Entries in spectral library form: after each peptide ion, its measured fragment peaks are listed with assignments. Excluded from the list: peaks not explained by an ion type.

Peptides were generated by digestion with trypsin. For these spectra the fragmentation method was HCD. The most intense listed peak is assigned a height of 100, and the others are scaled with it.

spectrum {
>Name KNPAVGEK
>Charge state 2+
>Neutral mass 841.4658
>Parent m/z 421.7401
M/Z | int | Annotation
84.044 | 3.6 | imm E-H2O
84.080 | 42.7 | imm K-NH3
101.107 | 7.9 | a(1)+
129.102 | 86.9 | y(1)-H2O+
130.085 | 13.2 | y(1)-NH3+
141.102 | 4.1 | int(PA-CO)
147.112 | 28.7 | y(1)+
169.097 | 9.0 | int(PA)
184.109 | 5.4 | int(NP-CO)
212.104 | 8.1 | int(NP)
226.118 | 22.8 | b(2)-NH3+
243.145 | 7.5 | b(2)+
268.166 | 7.9 | int(PAV)
283.139 | 6.7 | int(NPA)
300.670 | 8.5 | y(6)++
325.184 | 4.8 | int(PAVG)
333.176 | 20.2 | y(3)+
413.226 | 9.5 | parent-NH3++
432.245 | 19.6 | y(4)+
454.229 | 8.5 | int(PAVGE)
503.282 | 7.5 | y(5)+
582.320 | 5.1 | y(6)-H2O+
600.335 | 100.0 | y(6)+
696.364 | 4.5 | b(7)+
697.350 | 5.7 | y(7)-NH3+
714.379 | 25.5 | y(7)+
}
Posterior probability: 99%

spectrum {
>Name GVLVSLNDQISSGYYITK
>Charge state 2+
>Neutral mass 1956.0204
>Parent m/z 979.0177
M/Z | int | Annotation
129.101 | 11.2 | a(2)+
130.085 | 2.7 | y(1)-NH3+
136.075 | 5.2 | imm Y
147.111 | 8.8 | y(1)+
157.096 | 16.5 | b(2)+
173.128 | 4.7 | int(SL-CO)
201.124 | 5.2 | int(SL)
230.148 | 4.6 | y(2)-H2O+
248.160 | 32.7 | y(2)+
270.181 | 100.0 | b(3)+
282.182 | 6.6 | int(LVS-H2O)
300.193 | 7.2 | int(LVS)
341.257 | 8.3 | a(4)+
358.135 | 8.7 | int(NDQ)
361.246 | 17.4 | y(3)+
369.248 | 10.5 | b(4)+
438.275 | 3.7 | b(5)-H2O+
456.288 | 7.0 | b(5)+
524.311 | 29.5 | y(4)+
551.359 | 4.5 | b(6)-H2O+
687.376 | 10.0 | y(5)+
744.401 | 19.5 | y(6)+
781.399 | 3.8 | b(8)-NH3+
831.426 | 27.4 | y(7)+
900.463 | 4.1 | y(8)-H2O+
918.462 | 64.0 | y(8)+
1031.543 | 28.8 | y(9)+
1141.578 | 4.3 | y(10)-H2O+
1142.555 | 8.9 | y(10)-NH3+
1159.610 | 16.7 | y(10)+
1274.633 | 25.1 | y(11)+
1371.643 | 6.7 | y(12)-NH3+
1388.681 | 39.1 | y(12)+
1501.769 | 17.2 | y(13)+
1588.797 | 48.4 | y(14)+
1687.855 | 10.4 | y(15)+
}
Posterior probability: 99%

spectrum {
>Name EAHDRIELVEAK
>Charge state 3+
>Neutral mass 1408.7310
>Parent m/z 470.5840
M/Z | int | Annotation
102.055 | 22.0 | a(1)+
110.071 | 27.5 | imm H
129.102 | 90.7 | y(1)-H2O+
130.086 | 47.7 | y(1)-NH3+
147.112 | 99.0 | y(1)+
173.092 | 22.6 | a(2)+
183.077 | 10.5 | b(2)-H2O+
200.139 | 22.3 | y(2)-H2O+
201.086 | 12.5 | b(2)+
201.123 | 13.0 | y(2)-NH3+
218.149 | 94.7 | y(2)+
296.137 | 13.7 | b(5)-H2O++
342.202 | 10.5 | int(ELV)
352.675 | 15.7 | b(6)-H2O++
403.891 | 63.5 | y(10)+++
417.199 | 78.7 | b(7)-H2O++
426.203 | 22.8 | b(7)++
427.568 | 23.2 | y(11)+++
464.581 | 88.8 | parent-H2O+++
464.915 | 100.0 | parent-H2O+++ isotope
473.741 | 82.7 | b(8)-H2O++
479.292 | 12.6 | y(8)++
482.747 | 41.7 | b(8)++
523.274 | 16.2 | b(9)-H2O++
532.276 | 16.8 | b(9)++
536.802 | 37.9 | y(9)++
587.798 | 15.5 | b(10)-H2O++
596.814 | 16.9 | y(10)-NH3++
605.334 | 36.6 | y(10)++
632.322 | 11.7 | b(11)++
833.391 | 42.0 | b(7)-H2O+
946.469 | 38.3 | b(8)-H2O+
964.483 | 17.2 | b(8)+
}
Posterior probability: 99%